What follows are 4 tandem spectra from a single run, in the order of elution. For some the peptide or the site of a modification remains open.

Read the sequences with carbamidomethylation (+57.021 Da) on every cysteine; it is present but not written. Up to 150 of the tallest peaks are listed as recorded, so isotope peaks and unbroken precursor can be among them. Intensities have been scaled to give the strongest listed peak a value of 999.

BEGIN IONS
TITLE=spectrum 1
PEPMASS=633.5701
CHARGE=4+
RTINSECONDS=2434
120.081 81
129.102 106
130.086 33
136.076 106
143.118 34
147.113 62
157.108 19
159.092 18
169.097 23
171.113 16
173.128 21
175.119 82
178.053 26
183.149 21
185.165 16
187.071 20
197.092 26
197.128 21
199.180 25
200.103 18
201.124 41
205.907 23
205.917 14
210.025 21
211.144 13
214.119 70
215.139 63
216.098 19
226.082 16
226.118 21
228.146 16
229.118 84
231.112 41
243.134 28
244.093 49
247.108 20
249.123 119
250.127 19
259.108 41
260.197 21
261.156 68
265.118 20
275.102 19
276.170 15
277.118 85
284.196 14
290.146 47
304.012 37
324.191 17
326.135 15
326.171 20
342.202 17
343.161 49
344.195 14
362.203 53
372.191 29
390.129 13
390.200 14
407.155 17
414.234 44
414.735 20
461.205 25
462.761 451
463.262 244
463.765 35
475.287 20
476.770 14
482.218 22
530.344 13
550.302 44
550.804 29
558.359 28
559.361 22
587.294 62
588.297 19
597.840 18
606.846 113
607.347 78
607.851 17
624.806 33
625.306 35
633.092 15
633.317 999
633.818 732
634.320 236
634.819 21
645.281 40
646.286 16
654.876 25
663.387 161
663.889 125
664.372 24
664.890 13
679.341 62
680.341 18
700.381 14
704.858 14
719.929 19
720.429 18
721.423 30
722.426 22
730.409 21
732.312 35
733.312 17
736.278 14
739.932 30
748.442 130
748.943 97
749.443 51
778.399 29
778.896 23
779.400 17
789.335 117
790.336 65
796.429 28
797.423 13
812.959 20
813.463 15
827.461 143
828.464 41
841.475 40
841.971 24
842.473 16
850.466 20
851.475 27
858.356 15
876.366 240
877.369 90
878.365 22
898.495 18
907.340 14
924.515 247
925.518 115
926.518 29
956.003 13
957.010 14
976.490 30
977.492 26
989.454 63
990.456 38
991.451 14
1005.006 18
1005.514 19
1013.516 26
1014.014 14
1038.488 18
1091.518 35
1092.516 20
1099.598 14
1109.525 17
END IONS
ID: VNEYDDNGEGIILFRPSHLTNK (high, 99%)
Species: Homo sapiens | Specificity: one end was not made by the enzyme
Peak annotations:
120.081 → immonium F
129.102 → y1-H2O
130.086 → y1-NH3
136.076 → immonium Y
147.113 → y1
197.092 → b2-NH3
214.119 → b2
226.082 → internal GEG-H2O
244.093 → internal GEG
261.156 → y2
284.196 → internal GII
326.135 → b3-NH3
343.161 → b3
344.195 → y3-H2O
362.203 → y3
407.155 → internal NEY
475.287 → y4
476.770 → y8++
530.344 → internal ILFR
550.302 → y9++
550.804 → y9++ iso1
597.840 → y10-H2O++
606.846 → y10++
607.347 → y10++ iso1
607.851 → y10++ iso2
654.876 → y11-NH3++
663.387 → y11++
663.889 → y11++ iso1
719.929 → y12++
720.429 → y12++ iso1
736.278 → b6
739.932 → y13-NH3++
748.442 → y13++
748.943 → y13++ iso1
749.443 → y13++ iso2
796.429 → y7
812.959 → y14++
813.463 → y14++ iso1
841.475 → y15++
841.971 → y15++ iso1
842.473 → y15++ iso2
898.495 → y16++
907.340 → b8
956.003 → y17++
1005.006 → y18-NH3++
1005.514 → y18-NH3++ iso1
1013.516 → y18++
1014.014 → y18++ iso1
1099.598 → y9

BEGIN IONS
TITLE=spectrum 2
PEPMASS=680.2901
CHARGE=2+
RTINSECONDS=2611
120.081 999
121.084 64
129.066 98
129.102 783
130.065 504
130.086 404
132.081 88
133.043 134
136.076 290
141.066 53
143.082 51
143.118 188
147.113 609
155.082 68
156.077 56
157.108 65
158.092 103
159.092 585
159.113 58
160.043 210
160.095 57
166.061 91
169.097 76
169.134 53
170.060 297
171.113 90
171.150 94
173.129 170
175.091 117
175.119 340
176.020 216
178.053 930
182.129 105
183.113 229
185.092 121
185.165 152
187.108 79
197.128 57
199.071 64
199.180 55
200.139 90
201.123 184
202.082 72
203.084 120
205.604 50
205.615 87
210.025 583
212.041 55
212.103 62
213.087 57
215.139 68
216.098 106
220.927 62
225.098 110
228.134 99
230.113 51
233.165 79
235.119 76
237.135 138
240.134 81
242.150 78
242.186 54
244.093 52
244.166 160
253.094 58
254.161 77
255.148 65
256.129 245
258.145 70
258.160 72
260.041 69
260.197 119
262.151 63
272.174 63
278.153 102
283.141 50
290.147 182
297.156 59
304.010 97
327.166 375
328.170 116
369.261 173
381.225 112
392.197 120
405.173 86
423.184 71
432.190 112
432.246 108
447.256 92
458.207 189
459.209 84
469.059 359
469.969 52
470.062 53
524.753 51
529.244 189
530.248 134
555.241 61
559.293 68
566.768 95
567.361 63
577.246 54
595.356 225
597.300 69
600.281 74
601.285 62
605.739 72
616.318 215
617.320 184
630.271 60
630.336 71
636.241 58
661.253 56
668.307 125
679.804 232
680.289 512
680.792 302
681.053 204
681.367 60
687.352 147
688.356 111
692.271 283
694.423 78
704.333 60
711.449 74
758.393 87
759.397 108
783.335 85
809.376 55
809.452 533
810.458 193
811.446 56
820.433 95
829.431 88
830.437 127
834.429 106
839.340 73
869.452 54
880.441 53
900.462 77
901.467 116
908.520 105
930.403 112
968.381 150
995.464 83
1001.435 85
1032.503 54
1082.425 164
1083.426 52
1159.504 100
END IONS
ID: M(+15.99)AGT(-18.01)AFDFENMK (medium, 75%)
Peak annotations:
120.081 → immonium F
121.084 → immonium F iso1
129.102 → y1-H2O
130.086 → y1-NH3
147.113 → y1
155.082 → b2-CH4SO
212.103 → b3-CH4SO
278.153 → y2
392.197 → y3
577.246 → b6
668.307 → y5
680.289 → precursor++
680.792 → precursor++ iso1
692.271 → b7
783.335 → y6
839.340 → b8
930.403 → y7
968.381 → b9
1001.435 → y8
1082.425 → b10
1083.426 → b10 iso1

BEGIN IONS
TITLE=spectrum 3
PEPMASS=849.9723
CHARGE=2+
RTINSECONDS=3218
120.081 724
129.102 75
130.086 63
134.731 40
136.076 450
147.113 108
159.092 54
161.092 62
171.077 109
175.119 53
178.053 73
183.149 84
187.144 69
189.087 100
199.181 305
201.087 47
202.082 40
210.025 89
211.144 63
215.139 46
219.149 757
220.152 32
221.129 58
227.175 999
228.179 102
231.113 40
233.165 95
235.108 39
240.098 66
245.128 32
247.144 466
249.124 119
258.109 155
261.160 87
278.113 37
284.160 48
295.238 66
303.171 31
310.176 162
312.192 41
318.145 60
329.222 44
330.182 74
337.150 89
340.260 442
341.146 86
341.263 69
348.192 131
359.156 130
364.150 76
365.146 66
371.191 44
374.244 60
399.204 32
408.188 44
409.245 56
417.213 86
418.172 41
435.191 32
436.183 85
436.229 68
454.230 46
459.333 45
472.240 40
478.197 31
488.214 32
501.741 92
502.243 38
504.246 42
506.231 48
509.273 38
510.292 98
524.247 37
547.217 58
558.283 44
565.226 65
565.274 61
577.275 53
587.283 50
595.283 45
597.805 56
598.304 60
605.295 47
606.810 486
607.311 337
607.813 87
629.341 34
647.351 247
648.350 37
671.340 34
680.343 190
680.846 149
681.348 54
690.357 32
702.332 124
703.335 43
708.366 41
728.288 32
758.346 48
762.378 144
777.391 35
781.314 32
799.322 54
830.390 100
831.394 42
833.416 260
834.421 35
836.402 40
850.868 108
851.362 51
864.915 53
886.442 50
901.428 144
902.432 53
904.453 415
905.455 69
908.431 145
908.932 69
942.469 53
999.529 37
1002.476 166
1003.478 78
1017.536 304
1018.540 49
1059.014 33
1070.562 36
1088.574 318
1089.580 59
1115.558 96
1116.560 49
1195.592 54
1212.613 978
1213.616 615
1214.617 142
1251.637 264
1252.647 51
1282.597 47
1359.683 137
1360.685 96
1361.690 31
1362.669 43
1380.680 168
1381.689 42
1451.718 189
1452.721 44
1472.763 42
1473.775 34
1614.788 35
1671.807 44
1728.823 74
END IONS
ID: LLLFPLTAQHENFR (high, 99%)
Species: Homo sapiens | Specificity: one end was not made by the enzyme
Peak annotations:
120.081 → immonium F
175.119 → y1
199.181 → a2
227.175 → b2
228.179 → b2 iso1
312.192 → internal PLT
340.260 → b3
341.263 → b3 iso1
374.244 → internal LLF
436.229 → y3
501.741 → y8++
502.243 → y8++ iso1
558.283 → y9++
565.274 → y4
597.805 → y10-H2O++
598.304 → y10-H2O++ iso1
606.810 → y10++
607.311 → y10++ iso1
607.813 → y10++ iso2
648.350 → internal PLTAQH
671.340 → y11-H2O++
680.343 → y11++
680.846 → y11++ iso1
681.348 → y11++ iso2
702.332 → y5
703.335 → y5 iso1
830.390 → y6
831.394 → y6 iso1
901.428 → y7
902.432 → y7 iso1
1002.476 → y8
1003.478 → y8 iso1
1115.558 → y9
1116.560 → y9 iso1
1195.592 → y10-NH3
1212.613 → y10
1213.616 → y10 iso1
1214.617 → y10 iso2
1359.683 → y11
1360.685 → y11 iso1
1361.690 → y11 iso2
1472.763 → y12
1473.775 → y12 iso1

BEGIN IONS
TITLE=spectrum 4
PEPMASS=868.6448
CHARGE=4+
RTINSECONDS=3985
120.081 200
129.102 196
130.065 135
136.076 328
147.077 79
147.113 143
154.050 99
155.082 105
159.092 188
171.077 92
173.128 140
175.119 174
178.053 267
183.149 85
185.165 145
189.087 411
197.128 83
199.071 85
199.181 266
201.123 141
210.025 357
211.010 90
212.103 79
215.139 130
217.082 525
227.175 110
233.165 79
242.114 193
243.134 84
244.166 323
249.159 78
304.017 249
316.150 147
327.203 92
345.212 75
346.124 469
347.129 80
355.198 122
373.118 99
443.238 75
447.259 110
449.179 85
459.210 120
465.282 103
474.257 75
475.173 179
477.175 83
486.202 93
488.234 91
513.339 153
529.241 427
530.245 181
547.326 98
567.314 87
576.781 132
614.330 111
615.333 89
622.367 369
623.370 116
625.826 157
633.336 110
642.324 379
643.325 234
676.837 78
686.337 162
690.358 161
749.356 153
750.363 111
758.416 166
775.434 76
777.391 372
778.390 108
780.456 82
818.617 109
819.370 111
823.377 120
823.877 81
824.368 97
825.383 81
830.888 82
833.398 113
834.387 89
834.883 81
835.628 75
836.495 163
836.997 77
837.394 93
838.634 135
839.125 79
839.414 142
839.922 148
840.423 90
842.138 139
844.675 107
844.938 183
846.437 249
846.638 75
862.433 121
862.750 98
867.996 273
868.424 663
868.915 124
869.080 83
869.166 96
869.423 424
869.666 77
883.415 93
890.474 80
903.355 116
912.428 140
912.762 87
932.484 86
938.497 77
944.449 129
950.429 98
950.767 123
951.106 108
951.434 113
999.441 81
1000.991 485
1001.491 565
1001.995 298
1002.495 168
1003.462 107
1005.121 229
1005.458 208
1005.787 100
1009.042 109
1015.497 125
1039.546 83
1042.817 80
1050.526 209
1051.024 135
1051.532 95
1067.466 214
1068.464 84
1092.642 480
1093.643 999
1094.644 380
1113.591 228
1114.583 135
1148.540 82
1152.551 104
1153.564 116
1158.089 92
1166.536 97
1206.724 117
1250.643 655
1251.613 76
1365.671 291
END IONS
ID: SEELYDSLMNCHWQPLDTVHSEIPDETPK as its M+1 isotope (medium, 75%); or SEELYDSLMN(+0.98)CHWQPLDTVHSEIPDETPK (very low, 10%)
Species: Homo sapiens
Peak annotations, taking the likeliest candidate:
129.102 → y1-H2O
136.076 → immonium Y
147.113 → y1
159.092 → immonium W
189.087 → a2
199.071 → b2-H2O
217.082 → b2
244.166 → y2
327.203 → y3-H2O
345.212 → y3
346.124 → b3
347.129 → b3 iso1
459.210 → b4
474.257 → y4
576.781 → y10++
676.837 → y12++
686.337 → y6
839.414 → y15++
839.922 → y15++ iso1
840.423 → y15++ iso2
846.638 → y28++++
950.429 → y24+++
950.767 → y24+++ iso1
951.106 → y24+++ iso2
951.434 → y24+++ iso3
1015.497 → y9
1152.551 → y10
1251.613 → y11

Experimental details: The origin of the sample is Homo sapiens. Experimental condition: material: oocyte (single cell); time: germinal vesicle stage; treatment: none (immature). The protein sample was treated with trypsin for digestion. MS instrument: Q Exactive HF | fragmentation: HCD.